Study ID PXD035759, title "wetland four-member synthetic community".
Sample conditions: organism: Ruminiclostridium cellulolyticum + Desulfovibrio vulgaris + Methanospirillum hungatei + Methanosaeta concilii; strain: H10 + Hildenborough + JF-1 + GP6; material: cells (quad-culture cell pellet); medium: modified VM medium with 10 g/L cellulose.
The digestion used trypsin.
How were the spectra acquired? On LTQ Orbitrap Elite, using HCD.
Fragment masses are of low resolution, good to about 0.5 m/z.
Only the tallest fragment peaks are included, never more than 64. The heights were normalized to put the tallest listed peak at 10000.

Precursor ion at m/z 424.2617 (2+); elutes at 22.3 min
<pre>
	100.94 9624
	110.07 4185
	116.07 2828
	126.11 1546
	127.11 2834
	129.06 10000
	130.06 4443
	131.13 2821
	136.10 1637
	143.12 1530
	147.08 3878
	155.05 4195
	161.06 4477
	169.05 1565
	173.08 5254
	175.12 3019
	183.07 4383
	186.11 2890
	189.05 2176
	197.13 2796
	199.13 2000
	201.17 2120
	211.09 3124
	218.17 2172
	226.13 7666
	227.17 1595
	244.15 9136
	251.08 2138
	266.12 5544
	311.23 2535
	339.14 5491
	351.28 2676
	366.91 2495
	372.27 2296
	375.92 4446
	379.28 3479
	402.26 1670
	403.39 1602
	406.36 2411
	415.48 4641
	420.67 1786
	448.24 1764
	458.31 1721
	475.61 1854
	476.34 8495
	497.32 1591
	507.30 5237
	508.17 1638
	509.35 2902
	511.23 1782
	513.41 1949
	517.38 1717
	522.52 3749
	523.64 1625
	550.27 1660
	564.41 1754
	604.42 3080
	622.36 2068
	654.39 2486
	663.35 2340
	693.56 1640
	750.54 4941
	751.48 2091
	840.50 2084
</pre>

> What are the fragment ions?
[(147.08, "y1 +K"), (244.15, "y2 +P"), (372.27, "y3 +K"), (509.35, "y4 +H"), (622.36, "y5 +L"), (693.56, "y6 +A"), (750.54, "y7 +G"), (375.92, "y7^2"), (155.05, "b2 +PG"), (226.13, "b3 +A"), (339.14, "b4 +L"), (476.34, "b5 +H"), (604.42, "b6 +K"), (129.06, "y1-18"), (458.31, "b5-18"), (127.11, "a2"), (448.24, "a5"), (415.48, "precursor-18^2"), (110.07, "imm H"), (751.48, "y7 iso1")]

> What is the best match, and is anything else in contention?
PGALHKPK (secure, 99%)

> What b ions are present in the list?
b2, b3, b4, b5 and b6.

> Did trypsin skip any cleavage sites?
The peptide contains none.

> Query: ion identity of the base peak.
The ion y1-18 gives the peak at m/z 129.06; it corresponds to the last residue (K), charge 1+ after loss of water.

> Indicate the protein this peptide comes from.
Transcription termination factor Rho (rho, B8I1N0, Ruminiclostridium cellulolyticum), residues 553 to 560.